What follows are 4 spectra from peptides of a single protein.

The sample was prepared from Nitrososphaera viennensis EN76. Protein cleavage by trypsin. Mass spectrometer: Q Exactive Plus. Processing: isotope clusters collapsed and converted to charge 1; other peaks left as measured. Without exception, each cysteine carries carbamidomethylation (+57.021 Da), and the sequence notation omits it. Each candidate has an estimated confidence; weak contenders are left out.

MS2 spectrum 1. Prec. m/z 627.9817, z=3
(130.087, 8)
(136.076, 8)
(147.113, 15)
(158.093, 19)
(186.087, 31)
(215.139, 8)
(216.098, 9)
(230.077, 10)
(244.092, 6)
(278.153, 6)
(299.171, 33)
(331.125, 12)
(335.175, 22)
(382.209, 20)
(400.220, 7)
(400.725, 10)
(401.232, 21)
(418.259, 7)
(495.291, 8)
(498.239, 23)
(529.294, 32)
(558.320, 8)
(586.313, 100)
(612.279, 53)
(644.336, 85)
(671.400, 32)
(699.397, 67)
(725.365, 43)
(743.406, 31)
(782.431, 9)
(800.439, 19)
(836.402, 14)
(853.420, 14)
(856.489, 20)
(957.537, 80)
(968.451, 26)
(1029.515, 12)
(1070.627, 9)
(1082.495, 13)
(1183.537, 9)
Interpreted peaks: 130.087 y1-17, 136.076 immonium Y, 147.113 y1, 158.093 int(QG-28), 186.087 int(QG), 215.139 int(LT), 216.098 int(TN), 230.077 int(ND), 244.092 int(DQ), 278.153 y2, 299.171 int(LQG), 331.125 int(TND), 335.175 y3, 400.220 int(QGLT), 400.725 b7^2+, 401.232 b3, 498.239 y4, 529.294 b4, 558.320 a5, 586.313 b5, 612.279 y5, 671.400 a6, 699.397 b6, 725.365 y6, 782.431 b7-18, 800.439 b7, 836.402 y7-17, 853.420 y7, 968.451 y8, 1029.515 b9, 1082.495 y9, 1183.537 y10
Match: RMLQGLTNDQINYGMK (confidence 99%)

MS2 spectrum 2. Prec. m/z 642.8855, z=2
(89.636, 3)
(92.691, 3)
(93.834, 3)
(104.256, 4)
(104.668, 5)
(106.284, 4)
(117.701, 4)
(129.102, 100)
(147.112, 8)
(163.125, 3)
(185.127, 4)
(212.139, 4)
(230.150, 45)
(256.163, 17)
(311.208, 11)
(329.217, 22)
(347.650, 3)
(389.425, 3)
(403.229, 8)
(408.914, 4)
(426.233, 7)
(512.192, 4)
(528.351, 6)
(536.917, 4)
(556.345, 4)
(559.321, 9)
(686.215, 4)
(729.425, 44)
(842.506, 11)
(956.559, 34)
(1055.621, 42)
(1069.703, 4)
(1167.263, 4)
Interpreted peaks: 129.102 y1-18, 147.112 y1, 212.139 b2-18, 230.150 b2, 311.208 b3-18, 329.217 b3, 403.229 y3, 426.233 b4-17, 528.351 a5, 556.345 b5, 559.321 y5, 729.425 y7, 842.506 y8, 956.559 y9, 1055.621 y10
Match: TKVNIGLGVQQK (confidence 99%)

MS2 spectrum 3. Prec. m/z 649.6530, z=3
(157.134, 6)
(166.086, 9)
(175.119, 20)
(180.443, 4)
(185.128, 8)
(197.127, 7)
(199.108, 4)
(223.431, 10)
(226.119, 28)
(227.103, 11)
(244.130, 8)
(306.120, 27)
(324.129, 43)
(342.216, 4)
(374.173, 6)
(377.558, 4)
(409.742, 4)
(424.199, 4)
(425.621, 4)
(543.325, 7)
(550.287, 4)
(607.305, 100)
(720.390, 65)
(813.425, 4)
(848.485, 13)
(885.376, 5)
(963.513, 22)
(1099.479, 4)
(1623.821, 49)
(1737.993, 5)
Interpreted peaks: 175.119 y1, 199.108 int(PE-28), 227.103 int(PE), 244.130 int(DK), 306.120 b3-18, 324.129 b3, 374.173 int(PEF), 550.287 y4, 607.305 y5, 720.390 y6, 848.485 y7, 885.376 b8, 963.513 y8, 1099.479 b10, 1623.821 y14
Match: GEHPEFSTVDKLGMMIR (confidence 99%)

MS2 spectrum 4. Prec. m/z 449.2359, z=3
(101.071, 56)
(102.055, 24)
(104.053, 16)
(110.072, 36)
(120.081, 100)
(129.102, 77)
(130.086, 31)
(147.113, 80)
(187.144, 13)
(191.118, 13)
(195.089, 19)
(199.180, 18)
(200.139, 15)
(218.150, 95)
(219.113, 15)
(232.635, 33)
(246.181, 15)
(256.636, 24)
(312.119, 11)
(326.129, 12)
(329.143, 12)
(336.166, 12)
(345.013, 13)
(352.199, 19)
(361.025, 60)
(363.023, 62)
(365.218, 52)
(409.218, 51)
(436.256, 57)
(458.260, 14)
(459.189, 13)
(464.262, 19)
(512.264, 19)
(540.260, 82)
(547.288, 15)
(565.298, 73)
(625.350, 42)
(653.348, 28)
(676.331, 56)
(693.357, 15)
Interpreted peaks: 101.071 immonium Q, 102.055 immonium E, 104.053 immonium M, 110.072 immonium H, 120.081 immonium F, 129.102 y1-18, 130.086 y1-17, 147.113 y1, 187.144 a2, 191.118 int(AF-28), 195.089 int(HG), 200.139 y2-18, 218.150 y2, 219.113 int(AF), 326.129 int(HGM), 329.143 int(QEA), 352.199 b3, 365.218 y3, 409.218 b4, 436.256 y4, 512.264 a5, 540.260 b5, 547.288 y5-18, 565.298 y5, 625.350 a6, 653.348 b6, 676.331 y6-17, 693.357 y6
Match: TLHGMLQEAFAK (confidence 99%)

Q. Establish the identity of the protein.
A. Putative digeranylgeranylglycerophospholipid reductase (NVIE_012510, A0A060HFV5).

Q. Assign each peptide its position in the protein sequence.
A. TKVNIGLGVQQK (241-252), RMLQGLTNDQINYGMK (385-400), GEHPEFSTVDKLGMMIR (414-430), TLHGMLQEAFAK (471-482).

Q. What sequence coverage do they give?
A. 12% of the protein: 57 of 484 residues.